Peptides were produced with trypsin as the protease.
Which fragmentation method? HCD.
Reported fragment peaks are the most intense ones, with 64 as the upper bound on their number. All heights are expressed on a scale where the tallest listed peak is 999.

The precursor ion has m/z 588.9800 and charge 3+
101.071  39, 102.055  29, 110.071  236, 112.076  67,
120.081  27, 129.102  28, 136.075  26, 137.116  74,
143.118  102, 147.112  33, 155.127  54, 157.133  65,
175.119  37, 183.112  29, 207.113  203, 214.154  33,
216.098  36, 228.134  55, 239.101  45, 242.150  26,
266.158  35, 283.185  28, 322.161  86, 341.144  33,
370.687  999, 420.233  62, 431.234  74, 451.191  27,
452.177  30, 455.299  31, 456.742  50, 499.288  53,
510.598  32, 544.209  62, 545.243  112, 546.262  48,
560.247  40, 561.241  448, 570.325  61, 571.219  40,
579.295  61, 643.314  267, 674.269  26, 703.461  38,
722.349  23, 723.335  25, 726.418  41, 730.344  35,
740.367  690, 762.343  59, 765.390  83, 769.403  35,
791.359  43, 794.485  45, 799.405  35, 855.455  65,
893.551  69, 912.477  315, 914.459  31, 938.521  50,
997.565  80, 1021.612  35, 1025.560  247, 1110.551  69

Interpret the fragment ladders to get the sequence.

The precursor sits at m/z 588.9800 with charge 3+, so the neutral mass is 1763.918 Da.

y ions read from the C-terminal end; the starting point is water plus a proton (19.018):
y1 175.119: +156.101 = R
y3 431.234: +256.115 = tentatively Q + Q
y4 546.262: +115.028 = D
y5 643.314: +97.052 = P
y6 740.367: +97.053 = P
Spacing between the final y ion and MH+: 1024.56 = a gap of unknown composition

b ladder as read from the N-terminus, with a proton (1.007) as the base:
b2 242.150: +241.143 = a gap consistent with L/I + Q
b ion 726.418: +484.268 = a gap of unknown composition
b ion 855.455: +129.037 = E
b ion 912.477: +57.022 = G
b ion 1025.560: +113.083 = L/I

From these steps alone: [241.143][484.268]EGLPPD[256.115]R. L = Leu or Ile.

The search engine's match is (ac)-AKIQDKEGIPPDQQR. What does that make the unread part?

241.143 Da is (ac)-AK, whose residues add up to 241.143.
484.268 Da is IQDK, whose residues add up to 484.265.
256.115 Da is QQ, whose residues add up to 256.117.
The whole peptide comes to 1763.917 Da, against 1763.918 measured.

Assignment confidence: confident
Annotation:
m/z 175.12: y1
m/z 431.23: y3
m/z 546.26: y4
m/z 643.31: y5
m/z 322.16: y5 2+
m/z 740.37: y6
m/z 370.69: y6 2+
m/z 242.15: b2
m/z 726.42: b6
m/z 855.46: b7
m/z 912.48: b8
m/z 456.74: b8 2+
m/z 1025.56: b9
m/z 723.34: y6-NH3
m/z 214.15: a2
m/z 997.57: a9
m/z 341.14: internal PDQ
m/z 101.07: imm(Q)
m/z 102.06: imm(E)